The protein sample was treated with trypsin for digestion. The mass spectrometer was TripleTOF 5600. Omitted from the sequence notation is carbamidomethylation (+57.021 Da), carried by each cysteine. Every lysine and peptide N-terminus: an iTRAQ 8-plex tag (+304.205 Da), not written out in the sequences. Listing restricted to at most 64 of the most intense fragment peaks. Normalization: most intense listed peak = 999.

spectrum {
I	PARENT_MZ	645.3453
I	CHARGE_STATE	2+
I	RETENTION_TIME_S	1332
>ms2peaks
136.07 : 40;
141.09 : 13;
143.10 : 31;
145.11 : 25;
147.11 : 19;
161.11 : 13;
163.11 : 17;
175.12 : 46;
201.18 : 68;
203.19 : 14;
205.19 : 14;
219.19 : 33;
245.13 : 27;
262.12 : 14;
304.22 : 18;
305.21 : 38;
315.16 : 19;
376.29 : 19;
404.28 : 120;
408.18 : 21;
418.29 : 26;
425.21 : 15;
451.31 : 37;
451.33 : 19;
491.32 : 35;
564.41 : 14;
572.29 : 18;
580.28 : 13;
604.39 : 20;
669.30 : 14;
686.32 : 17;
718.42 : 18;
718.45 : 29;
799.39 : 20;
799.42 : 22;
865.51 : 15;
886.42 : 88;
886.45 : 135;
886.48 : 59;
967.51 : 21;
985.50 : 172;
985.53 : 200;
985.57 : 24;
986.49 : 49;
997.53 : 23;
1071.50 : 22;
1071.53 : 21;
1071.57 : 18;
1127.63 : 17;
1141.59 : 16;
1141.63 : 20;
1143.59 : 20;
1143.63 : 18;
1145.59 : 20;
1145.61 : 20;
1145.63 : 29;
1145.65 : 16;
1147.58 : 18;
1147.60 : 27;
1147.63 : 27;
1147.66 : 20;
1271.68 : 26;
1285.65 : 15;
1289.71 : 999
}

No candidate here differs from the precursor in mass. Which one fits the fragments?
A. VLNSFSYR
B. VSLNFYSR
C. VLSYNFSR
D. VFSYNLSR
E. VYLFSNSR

Choice B, VSLNFYSR. Matching the b and y ions to the spectrum gives 7 for A, 11 for B, 5 for C, 3 for D and 3 for E.

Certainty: 0.99
Assigned peaks: 136.07 immonium Y; 175.12 y1; 245.13 y2-NH3; 305.21 whole tag; 376.29 a1; 404.28 b1; 408.18 y3-NH3; 425.21 y3; 491.32 b2; 572.29 y4; 604.39 b3; 669.30 y5-NH3; 686.32 y5; 718.45 b4; 799.42 y6; 865.51 b5; 886.45 y7; 1289.71 p